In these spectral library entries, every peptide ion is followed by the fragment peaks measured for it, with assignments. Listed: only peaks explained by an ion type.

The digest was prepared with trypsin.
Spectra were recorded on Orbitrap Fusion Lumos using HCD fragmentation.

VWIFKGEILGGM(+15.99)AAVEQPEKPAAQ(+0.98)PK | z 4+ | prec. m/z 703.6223
159.091	11	imm(W)
226.154	10	y2-18
227.101	10	internal PE
244.164	69	y2
258.159	26	a2
262.084	9	internal GGM(+15.99)
276.169	9	internal FK
286.154	56	b2
341.217	25	internal ILGG
355.196	16	y3-18
369.175	9	internal PAAQ(+0.98)
399.237	15	b3
428.249	7	internal KGEI
478.275	7	b8-18^2
483.765	15	y9^2
538.789	9	y10-18^2
539.283	15	y10-17^2
594.323	8	internal PEKPAA
612.331	42	y6
661.849	15	y12^2
697.367	31	y13^2
732.885	30	y14^2
740.428	12	y7
831.429	22	y17-64^2
860.463	23	b7
863.424	30	y17^2
919.965	10	y18^2
966.522	100	y9
973.546	34	b8
1069.536	8	y21^2
1077.554	16	y10-17
1094.578	11	y10
1200.671	7	b11
1223.623	29	y11
1322.690	16	y12
Match probability: 90%

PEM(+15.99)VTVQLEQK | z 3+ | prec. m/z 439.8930
129.101	17	y1-18
130.085	7	y1-17
147.112	11	y1
199.107	6	a2
215.138	7	internal LE-28
219.115	6	internal M(+15.99)V-28
225.122	7	internal LE-18
227.101	24	b2
228.133	6	internal VQ
240.097	10	internal EQ-18
243.133	7	internal LE
247.110	7	internal M(+15.99)V
257.159	22	y2-18
258.107	7	internal EQ
258.143	45	y2-17
259.073	5	internal EM(+15.99)-18
275.170	28	y2
277.084	5	internal EM(+15.99)
310.138	8	b3-64
314.176	8	y5-18^2
330.146	16	internal M(+15.99)VT-18
348.157	4	internal M(+15.99)VT
353.180	8	internal QLE-18
371.190	15	internal QLE
374.136	100	b3
386.201	40	y3-18
404.212	15	y3
409.206	5	b4-64
445.209	15	a4
473.204	39	b4
517.295	46	y4
546.257	7	a5
556.241	63	b5-18
574.251	22	b5
627.342	17	y5-18
628.327	52	y5-17
645.353	20	y5
655.308	10	b6-18
744.420	9	y6
Match probability: 99%

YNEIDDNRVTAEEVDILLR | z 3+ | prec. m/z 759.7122
175.118	9	y1
244.091	10	internal NE
250.118	7	a2
261.085	18	b2-17
278.112	30	b2
390.128	8	b3-17
407.154	26	b3
514.368	26	y4
629.394	23	y5
707.403	9	y12^2
728.461	19	y6
764.423	49	y13^2
821.935	18	y14^2
822.437	25	y14^2+i
857.503	22	y7
879.449	100	y15^2
927.479	10	y16-17^2
935.990	65	y16^2
986.545	14	y8
991.506	11	y17-18^2
992.008	20	y17-18^2+i
1000.511	59	y17^2
1057.542	22	y18^2
1058.034	37	y18^2+i
1158.632	11	y10
Match probability: 99%